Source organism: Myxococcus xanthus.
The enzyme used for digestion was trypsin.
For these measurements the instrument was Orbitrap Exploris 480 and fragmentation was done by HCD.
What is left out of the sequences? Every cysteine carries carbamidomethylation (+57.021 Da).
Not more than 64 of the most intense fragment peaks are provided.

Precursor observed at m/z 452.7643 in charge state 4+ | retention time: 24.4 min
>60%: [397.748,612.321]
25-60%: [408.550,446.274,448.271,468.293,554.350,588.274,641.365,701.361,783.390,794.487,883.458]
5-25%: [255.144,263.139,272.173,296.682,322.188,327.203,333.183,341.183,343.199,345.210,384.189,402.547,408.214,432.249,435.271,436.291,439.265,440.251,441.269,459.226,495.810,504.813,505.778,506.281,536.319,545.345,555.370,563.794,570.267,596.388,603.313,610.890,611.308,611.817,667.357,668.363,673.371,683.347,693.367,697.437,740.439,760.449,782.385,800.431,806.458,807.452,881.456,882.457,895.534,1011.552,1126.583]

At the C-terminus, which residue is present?
Arginine [R].

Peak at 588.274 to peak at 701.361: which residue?
A gap of 113.087 fits leucine or isoleucine (L/I), residue mass 113.084.

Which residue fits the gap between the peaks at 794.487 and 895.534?
Taking the difference yields 101.047, in agreement with threonine (T), residue mass 101.048.

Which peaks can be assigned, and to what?
272.173: y2, 468.293: y4, 596.388: y5, 697.437: y6, 794.487: y7, 397.748: y7++, 895.534: y8, 448.271: y8++, 504.813: y9++, 554.350: y10++, 610.890: y11++, 588.274: b5, 701.361: b6, 800.431: b7, 255.144: y2-NH3, 439.265: y8-H2O++, 495.810: y9-H2O++, 545.345: y10-H2O++, 570.267: b5-H2O, 683.347: b6-H2O, 673.371: a6, 327.203: int. PTK

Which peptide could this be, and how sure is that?
- KGEWSIVLTPTKPVPR	99%
Probably mixed in: MPDKVDMTIFR/3 at m/z 451.56, with 322.188: y2, 435.271: y3, 536.319: y4, 667.357: y5, 782.385: y6, 881.456: y7